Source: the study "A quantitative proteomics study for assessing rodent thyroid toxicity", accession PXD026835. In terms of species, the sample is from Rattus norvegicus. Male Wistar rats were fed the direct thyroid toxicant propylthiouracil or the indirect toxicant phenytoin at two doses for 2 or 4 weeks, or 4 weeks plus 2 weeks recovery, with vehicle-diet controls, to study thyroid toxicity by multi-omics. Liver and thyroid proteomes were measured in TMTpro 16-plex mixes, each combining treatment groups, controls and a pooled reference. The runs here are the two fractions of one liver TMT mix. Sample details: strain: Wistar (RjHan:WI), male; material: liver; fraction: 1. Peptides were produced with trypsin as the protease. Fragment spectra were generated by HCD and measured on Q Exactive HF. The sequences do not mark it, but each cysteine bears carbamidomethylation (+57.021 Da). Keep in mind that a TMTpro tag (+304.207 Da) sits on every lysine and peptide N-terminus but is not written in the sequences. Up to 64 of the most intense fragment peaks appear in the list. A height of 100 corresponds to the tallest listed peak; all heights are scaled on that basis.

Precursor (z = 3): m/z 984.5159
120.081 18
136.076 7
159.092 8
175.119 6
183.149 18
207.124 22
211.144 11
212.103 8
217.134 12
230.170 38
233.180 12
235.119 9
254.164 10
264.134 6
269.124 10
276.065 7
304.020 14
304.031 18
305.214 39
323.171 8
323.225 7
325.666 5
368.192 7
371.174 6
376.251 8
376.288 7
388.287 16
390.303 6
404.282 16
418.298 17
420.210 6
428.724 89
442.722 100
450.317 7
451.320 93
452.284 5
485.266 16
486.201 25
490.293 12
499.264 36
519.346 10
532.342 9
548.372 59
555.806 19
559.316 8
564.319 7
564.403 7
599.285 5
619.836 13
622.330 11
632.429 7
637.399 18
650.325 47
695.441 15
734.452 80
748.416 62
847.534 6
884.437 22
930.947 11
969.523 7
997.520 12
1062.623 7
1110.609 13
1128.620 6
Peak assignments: 120.081 = imm(F), 159.092 = imm(W), 183.149 = int LP-CO, 207.124 = int PH-CO, 211.144 = int LP, 235.119 = int PH, 305.214 = whole tag, 376.251 = b1, 442.722 = b5 2+, 451.320 = y1, 490.293 = b2, 499.264 = b6 2+, 555.806 = b7 2+, 619.836 = b8 2+, 622.330 = a3, 637.399 = y2, 650.325 = b3, 734.452 = y3, 847.534 = y4, 884.437 = b5, 930.947 = b14 2+, 969.523 = a6, 997.520 = b6, 1110.609 = b7
Suggested sequence: ANCPHIIQFGSTDDPFLPWK [0.99]
Formula: C124[13C]14H205N29[15N]4O36S
Calculated monoisotopic mass: 2950.5297 Da
Matched intensity: 52%
Bond coverage: 12 of 19
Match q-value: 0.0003
Observed mass: 2950.526 Da
Residues the ladder does not order: P4-H5, F9-D14, P15-F16